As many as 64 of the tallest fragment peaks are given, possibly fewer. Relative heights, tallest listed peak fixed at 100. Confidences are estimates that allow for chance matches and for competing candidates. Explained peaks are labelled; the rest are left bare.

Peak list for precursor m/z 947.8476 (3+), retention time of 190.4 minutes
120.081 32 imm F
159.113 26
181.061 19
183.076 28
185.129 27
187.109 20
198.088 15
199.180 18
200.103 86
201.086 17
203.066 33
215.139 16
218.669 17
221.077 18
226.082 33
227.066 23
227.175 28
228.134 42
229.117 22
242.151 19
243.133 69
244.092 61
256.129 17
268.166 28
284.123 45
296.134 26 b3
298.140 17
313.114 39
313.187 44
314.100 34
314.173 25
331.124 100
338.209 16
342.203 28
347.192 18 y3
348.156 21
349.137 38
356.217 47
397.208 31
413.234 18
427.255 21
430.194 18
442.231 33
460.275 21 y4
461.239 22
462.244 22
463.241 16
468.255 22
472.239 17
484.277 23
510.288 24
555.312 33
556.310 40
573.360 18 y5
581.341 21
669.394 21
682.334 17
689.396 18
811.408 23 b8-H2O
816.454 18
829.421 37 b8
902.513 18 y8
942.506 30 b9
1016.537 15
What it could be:
#1 TGHLFTTAIQDSIALLDAATIDLLAEK (highly likely)
PTMs: none; Molecular formula: C127H209N31O42; Mass error: +1.3 ppm; Matched intensity: 12%; Bond coverage: 7 of 26; Protein: Phosphosugar-binding transcriptional regulator (PMI3516, B4F2S9); Location: 102-128; Neutral mass: 2840.521 Da; Order not fixed by the main ion series: T1-H3, L4-A8, Q10-A19, T20-D22, A25-K27

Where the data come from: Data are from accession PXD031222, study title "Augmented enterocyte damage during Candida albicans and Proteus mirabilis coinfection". Organisms in this study: Candida albicans and Proteus mirabilis HI4320. Recorded for this sample: strain: HI4320; medium: KBM cell culture medium; treatment: none (unconditioned medium); time: 5 h. The proteins were cleaved with trypsin. The measurements were made on Q Exactive HF.